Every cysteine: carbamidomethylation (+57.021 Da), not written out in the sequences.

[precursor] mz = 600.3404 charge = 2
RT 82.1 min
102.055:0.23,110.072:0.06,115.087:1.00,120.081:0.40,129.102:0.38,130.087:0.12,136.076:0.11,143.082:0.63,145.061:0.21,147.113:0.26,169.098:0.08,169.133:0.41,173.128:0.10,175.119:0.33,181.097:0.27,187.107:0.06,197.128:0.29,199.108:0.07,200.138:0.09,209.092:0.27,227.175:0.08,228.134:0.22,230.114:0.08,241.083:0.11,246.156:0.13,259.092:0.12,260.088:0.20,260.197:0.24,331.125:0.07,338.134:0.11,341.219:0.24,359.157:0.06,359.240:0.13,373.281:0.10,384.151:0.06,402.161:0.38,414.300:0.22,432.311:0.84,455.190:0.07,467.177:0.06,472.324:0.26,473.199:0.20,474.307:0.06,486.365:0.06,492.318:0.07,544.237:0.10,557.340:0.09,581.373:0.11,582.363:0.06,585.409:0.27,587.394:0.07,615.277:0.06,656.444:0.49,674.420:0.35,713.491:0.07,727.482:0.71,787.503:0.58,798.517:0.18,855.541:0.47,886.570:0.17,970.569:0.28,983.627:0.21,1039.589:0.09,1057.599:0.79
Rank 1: [Carbamyl]-VSDGAAAILLAR - very strong
Molecular formula: C51H90N16O17
Precursor error: -0.6 ppm
Explained intensity: 48%
Protein match: 3-ketoacyl-CoA thiolase, peroxisomal (ACAA1, P09110)
Position in protein: 278-289
Species: Homo sapiens
Order not fixed by the main ion series: none
Annotation:
102.055:0.23 ?,110.072:0.06 ?,115.087:1.00 a1,120.081:0.40 ?,129.102:0.38 ?,130.087:0.12 ?,136.076:0.11 ?,143.082:0.63 b1,145.061:0.21 ?,147.113:0.26 ?,169.098:0.08 ?,169.133:0.41 ?,173.128:0.10 ?,175.119:0.33 y1,181.097:0.27 ?,187.107:0.06 ?,197.128:0.29 ?,199.108:0.07 ?,200.138:0.09 ?,209.092:0.27 ?,227.175:0.08 internal IL,228.134:0.22 ?,230.114:0.08 b2,241.083:0.11 ?,246.156:0.13 y2,259.092:0.12 ?,260.088:0.20 internal SDG,260.197:0.24 ?,331.125:0.07 internal SDGA,338.134:0.11 ?,341.219:0.24 ?,359.157:0.06 ?,359.240:0.13 y3,373.281:0.10 ?,384.151:0.06 b4-18,402.161:0.38 b4,414.300:0.22 ?,432.311:0.84 ?,455.190:0.07 b5-18,467.177:0.06 ?,472.324:0.26 y4,473.199:0.20 b5,474.307:0.06 ?,486.365:0.06 ?,492.318:0.07 ?,544.237:0.10 b6,557.340:0.09 ?,581.373:0.11 ?,582.363:0.06 ?,585.409:0.27 y5,587.394:0.07 ?,615.277:0.06 b7,656.444:0.49 y6,674.420:0.35 ?,713.491:0.07 ?,727.482:0.71 y7,787.503:0.58 ?,798.517:0.18 y8,855.541:0.47 y9,886.570:0.17 ?,970.569:0.28 y10,983.627:0.21 ?,1039.589:0.09 y11-18,1057.599:0.79 y11

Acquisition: Source species: Homo sapiens. The experiment used HCD for fragmentation.